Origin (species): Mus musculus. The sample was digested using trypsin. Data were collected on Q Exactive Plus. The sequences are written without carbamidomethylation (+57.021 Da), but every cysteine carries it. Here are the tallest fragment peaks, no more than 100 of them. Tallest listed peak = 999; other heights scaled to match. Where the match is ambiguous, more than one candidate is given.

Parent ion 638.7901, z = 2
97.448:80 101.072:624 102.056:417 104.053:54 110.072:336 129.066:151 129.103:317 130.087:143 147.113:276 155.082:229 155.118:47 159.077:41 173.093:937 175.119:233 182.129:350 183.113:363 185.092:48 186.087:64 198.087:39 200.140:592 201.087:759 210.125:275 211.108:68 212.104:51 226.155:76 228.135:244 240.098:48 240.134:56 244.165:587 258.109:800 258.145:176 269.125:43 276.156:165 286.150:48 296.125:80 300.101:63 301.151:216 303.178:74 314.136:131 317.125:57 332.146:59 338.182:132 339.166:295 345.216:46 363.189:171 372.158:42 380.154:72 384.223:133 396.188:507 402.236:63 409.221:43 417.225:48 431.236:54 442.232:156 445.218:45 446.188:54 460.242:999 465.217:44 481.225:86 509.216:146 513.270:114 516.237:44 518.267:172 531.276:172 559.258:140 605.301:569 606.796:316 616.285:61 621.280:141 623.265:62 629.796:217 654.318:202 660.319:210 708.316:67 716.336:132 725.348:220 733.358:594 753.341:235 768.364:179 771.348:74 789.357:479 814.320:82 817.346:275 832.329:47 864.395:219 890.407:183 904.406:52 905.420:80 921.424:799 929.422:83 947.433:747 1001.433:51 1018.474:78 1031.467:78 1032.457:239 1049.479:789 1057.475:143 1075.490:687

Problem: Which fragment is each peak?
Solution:
m/z 147.113: y1 +K
m/z 276.156: y2 +E
m/z 363.189: y3 +S
m/z 460.242: y4 +P
m/z 654.318: y6 +GH
m/z 768.364: y7 +N
m/z 905.420: y8 +H
m/z 372.158: b3 +[Gln->pyro-Glu]-QLM[Oxidation]
m/z 509.216: b4 +H
m/z 623.265: b5 +N
m/z 817.346: b7 +GH
m/z 1001.433: b9 +PS
m/z 129.103: y1-H2O
m/z 130.087: y1-NH3
m/z 258.145: y2-H2O
m/z 442.232: y4-H2O
m/z 445.218: b4-CH4SO
m/z 616.285: b6-CH4SO
m/z 753.341: b7-CH4SO
m/z 481.225: a4
m/z 606.796: precursor-CH4SO 2+
m/z 629.796: precursor-H2O 2+
m/z 101.072: imm(Q)
m/z 102.056: imm(E)
m/z 104.053: imm(M)
m/z 110.072: imm(H)

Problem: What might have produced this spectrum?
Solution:
1. [Gln->pyro-Glu]-QLM[Oxidation]HNGHPSEK: good
Probable co-eluting peptide: AEGAGTEEEGTPK, 2+, precursor 638.29. Ions: b2 201.087, y2 244.165, b3 258.109, y3 345.216, y4 402.236, y5 531.276, y6 660.319, y8 890.407, y9 947.433, y10 1018.474, y11 1075.490